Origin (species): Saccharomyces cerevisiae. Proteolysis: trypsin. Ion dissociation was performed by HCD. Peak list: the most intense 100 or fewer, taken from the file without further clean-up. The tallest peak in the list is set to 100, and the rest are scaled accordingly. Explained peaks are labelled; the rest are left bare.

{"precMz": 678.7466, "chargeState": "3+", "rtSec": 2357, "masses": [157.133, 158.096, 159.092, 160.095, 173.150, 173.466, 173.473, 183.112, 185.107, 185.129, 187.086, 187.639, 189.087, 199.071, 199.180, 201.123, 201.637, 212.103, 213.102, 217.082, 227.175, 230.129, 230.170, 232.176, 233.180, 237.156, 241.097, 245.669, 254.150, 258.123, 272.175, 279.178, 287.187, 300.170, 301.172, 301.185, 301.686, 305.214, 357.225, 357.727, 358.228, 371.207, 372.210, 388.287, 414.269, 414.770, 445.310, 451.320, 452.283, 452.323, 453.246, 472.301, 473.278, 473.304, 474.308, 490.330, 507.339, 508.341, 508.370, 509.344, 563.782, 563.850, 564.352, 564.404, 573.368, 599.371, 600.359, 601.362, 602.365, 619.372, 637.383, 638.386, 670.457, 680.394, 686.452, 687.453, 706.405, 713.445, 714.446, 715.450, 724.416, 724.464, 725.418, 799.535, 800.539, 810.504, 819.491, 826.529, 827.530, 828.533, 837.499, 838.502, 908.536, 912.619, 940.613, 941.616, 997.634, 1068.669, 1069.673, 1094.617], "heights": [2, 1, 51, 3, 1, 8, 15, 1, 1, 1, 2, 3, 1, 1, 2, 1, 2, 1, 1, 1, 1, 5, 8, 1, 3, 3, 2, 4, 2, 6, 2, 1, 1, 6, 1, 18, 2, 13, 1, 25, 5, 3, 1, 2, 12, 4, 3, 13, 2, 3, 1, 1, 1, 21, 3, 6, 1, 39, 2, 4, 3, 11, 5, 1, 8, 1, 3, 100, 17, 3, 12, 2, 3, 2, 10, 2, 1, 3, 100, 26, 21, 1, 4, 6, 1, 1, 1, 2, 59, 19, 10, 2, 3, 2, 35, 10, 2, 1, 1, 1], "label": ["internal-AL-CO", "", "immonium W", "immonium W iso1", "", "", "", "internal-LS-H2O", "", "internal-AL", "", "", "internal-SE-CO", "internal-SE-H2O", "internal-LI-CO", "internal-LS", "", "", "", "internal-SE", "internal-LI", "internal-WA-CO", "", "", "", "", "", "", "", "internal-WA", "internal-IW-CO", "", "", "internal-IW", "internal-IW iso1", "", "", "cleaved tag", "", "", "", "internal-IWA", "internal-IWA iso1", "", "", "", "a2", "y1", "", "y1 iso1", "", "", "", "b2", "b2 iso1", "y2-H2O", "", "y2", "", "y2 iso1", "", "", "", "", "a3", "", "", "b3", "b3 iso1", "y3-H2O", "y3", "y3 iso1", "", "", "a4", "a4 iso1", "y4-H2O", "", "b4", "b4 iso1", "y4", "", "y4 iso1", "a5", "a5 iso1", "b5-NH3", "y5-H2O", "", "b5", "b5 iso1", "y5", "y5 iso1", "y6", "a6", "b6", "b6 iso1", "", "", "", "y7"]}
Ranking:
* [+304.2054]-PAQLIIWALSEGK[+304.2054] (99%)
Mods: an iTRAQ 8-plex tag on the N-terminus and an iTRAQ 8-plex tag on K13
Chemical formula: C81[13C]14H156N22[15N]2O24
Calculated monoisotopic mass: 2033.2135 Da
Explained intensity: 78%
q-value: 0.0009
Source protein: Eukaryotic translation initiation factor 2A (YGR054W, P53235)
Location: 208-220
Neutral mass: 2033.218 Da